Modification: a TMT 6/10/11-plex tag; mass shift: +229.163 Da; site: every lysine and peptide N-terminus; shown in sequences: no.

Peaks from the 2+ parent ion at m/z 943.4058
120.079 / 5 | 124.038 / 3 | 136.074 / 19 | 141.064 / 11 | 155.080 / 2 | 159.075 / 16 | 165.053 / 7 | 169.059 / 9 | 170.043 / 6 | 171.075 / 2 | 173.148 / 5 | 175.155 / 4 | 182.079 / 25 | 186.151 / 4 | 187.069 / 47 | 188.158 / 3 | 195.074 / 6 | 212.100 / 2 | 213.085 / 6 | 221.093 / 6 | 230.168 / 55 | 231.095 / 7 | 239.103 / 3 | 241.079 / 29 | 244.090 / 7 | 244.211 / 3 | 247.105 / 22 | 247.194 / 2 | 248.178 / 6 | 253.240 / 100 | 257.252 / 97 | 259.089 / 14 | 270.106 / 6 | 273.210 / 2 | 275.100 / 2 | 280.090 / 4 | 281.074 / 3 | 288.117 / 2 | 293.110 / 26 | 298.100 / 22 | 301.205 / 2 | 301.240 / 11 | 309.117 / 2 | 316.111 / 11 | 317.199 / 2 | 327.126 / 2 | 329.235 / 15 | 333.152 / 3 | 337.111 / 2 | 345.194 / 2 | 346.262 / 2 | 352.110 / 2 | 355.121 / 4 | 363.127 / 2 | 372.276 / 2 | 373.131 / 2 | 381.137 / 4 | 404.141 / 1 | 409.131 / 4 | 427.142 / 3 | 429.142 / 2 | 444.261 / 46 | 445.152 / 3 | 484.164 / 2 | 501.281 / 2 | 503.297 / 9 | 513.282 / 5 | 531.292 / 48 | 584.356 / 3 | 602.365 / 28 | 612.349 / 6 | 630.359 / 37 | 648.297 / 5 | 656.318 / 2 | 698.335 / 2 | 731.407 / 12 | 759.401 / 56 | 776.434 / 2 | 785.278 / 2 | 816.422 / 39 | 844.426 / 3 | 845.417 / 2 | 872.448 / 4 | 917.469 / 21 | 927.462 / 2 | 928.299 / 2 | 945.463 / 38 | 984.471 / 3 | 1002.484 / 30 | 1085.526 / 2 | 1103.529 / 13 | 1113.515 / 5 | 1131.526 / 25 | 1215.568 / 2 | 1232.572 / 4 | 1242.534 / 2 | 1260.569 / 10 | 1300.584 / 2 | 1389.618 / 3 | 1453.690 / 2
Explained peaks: y1 182.08; b1 329.24; b2 444.26; b3 531.29; b4 630.36; b5 759.40; b6 816.42; b7 945.46; b8 1002.48; b9 1131.53; b10 1260.57; b11 1389.62; y2-18 293.11; b3-18 513.28; b4-18 612.35; b8-18 984.47; b9-18 1113.52; a1 301.24; a3 503.30; a4 602.37; a5 731.41; a7 917.47; a9 1103.53; a10 1232.57; internal-GEG 244.09; internal-EGE-18 298.10; internal-EGE 316.11; internal-EGEG 373.13; internal-EGEE 445.15; imm(Y) 136.07; tag ion 230.17
ID: VDSVEGEGEEEGEEY
P(correct): 99%
Mods: only the fixed ones
Formula: C75[13C]4H117N16[15N]O36
Mass error: +1.0 ppm
Order not fixed by the main ion series: G12-E14

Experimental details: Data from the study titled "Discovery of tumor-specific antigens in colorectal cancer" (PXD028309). This sample is of Homo sapiens origin. Protease: trypsin. Mass spectrometer: Orbitrap Exploris 480.